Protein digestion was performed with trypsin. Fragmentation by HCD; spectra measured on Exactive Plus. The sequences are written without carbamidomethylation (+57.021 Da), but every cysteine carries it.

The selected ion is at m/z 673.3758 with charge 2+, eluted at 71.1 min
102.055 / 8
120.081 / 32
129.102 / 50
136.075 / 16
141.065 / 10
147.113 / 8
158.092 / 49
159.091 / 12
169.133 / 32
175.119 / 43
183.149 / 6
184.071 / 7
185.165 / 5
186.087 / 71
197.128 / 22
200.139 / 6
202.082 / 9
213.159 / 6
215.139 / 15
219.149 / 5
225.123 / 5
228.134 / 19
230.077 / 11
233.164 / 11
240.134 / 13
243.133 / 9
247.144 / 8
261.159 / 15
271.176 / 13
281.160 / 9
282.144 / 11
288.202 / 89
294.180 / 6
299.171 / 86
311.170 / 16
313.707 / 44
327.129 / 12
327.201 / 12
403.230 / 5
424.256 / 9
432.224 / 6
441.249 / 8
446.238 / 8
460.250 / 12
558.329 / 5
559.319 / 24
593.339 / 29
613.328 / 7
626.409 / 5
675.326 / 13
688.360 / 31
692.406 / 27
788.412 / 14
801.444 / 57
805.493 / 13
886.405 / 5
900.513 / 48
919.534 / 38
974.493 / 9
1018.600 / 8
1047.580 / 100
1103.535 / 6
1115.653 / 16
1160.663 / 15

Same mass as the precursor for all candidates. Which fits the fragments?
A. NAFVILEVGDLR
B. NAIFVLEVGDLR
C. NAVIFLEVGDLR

B.

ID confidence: 99%
Matched peaks: y1 = 175.119 | y2 = 288.202 | y3 = 403.230 | y4 = 460.250 | y5 = 559.319 | y6 = 688.360 | y7 = 801.444 | y8 = 900.513 | y9 = 1047.580 | y10 = 1160.663 | b2 = 186.087 | b3 = 299.171 | b4 = 446.238 | b3-H2O = 281.160 | b3-NH3 = 282.144 | a2 = 158.092 | a3 = 271.176 | VL-CO internal = 185.165 | VL internal = 213.159 | LE-CO internal = 215.139 | FV-CO internal = 219.149 | LE-H2O internal = 225.123 | IF-CO internal = 233.164 | LE internal = 243.133 | FV internal = 247.144 | IF internal = 261.159 | immonium E = 102.055 | immonium F = 120.081